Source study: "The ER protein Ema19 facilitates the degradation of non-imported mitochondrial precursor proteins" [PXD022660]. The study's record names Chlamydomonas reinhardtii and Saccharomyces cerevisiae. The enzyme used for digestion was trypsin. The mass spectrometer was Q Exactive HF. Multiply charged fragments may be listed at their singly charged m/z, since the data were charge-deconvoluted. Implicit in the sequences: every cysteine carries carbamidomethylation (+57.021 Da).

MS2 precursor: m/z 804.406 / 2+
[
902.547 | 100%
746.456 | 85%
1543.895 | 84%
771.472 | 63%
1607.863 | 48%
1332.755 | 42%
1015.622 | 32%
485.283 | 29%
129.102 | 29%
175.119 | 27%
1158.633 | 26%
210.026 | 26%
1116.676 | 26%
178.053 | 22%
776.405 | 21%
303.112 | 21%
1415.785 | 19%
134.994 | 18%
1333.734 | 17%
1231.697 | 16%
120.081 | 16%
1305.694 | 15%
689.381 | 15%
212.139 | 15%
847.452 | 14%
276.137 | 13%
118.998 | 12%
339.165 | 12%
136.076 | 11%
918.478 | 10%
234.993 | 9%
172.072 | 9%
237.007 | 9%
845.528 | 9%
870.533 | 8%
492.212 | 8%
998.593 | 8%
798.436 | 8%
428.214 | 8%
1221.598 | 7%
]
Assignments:
120.081,F immonium
172.072,b(2)
175.119,y(1)
303.112,b(3)
771.472,y(7)
870.533,y(8)
998.593,y(9)
1158.633,y(10)
1305.694,y(11)
Top candidate: NGMFCQVPSSLIVR
Probability correct: 99%
Explained intensity: 20%
Cleavages seen: 7 of 13
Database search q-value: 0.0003
Order not shown by the fragments: N1-G2, P8-V13